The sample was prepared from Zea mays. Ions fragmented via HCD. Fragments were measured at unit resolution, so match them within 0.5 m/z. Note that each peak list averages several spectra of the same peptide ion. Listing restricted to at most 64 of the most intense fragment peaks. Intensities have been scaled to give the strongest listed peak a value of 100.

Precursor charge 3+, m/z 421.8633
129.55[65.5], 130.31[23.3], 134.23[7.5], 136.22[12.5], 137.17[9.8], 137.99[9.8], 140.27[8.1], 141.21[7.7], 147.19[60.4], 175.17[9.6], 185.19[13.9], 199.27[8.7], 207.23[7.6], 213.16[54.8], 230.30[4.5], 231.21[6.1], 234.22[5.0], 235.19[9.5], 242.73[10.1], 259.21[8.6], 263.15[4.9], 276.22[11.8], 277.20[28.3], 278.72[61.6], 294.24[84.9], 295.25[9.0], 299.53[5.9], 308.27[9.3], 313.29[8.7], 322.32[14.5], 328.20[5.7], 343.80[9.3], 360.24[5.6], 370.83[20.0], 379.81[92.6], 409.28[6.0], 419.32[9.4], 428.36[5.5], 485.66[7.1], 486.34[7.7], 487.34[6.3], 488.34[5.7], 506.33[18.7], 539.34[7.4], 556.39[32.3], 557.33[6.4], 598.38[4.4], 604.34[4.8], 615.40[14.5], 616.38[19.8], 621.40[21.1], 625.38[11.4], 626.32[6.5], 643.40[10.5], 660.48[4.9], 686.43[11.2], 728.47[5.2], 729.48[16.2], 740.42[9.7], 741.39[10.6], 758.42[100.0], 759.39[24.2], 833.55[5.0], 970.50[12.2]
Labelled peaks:
m/z 147.19: y1
m/z 276.22: b2-H2O or y2-H2O
m/z 277.20: b2-NH3 or y2-NH3
m/z 278.72: b4++
m/z 294.24: y2 or b2
m/z 313.29: b5-H2O++
m/z 322.32: b5++
m/z 379.81: b6++
m/z 409.28: y3
m/z 419.32: b7-H2O++
m/z 428.36: b7++
m/z 506.33: y4
m/z 539.34: b4-NH3
m/z 556.39: b4
m/z 557.33: b4 isotope
m/z 604.34: y5-NH3
m/z 621.40: y5
m/z 625.38: b5-H2O
m/z 643.40: b5
m/z 740.42: b6-H2O
m/z 741.39: b6-NH3
m/z 758.42: b6
m/z 759.39: b6 isotope
m/z 970.50: y8 or b8
Candidates: {"HRFDSDPDFK": "very high, 99%"}
Elemental formula: C56H78N16O18
Matched intensity: 58%
Backbone bonds with an ion: 5 of 9
Residues whose order the peaks leave open: H1-D4, D8-F9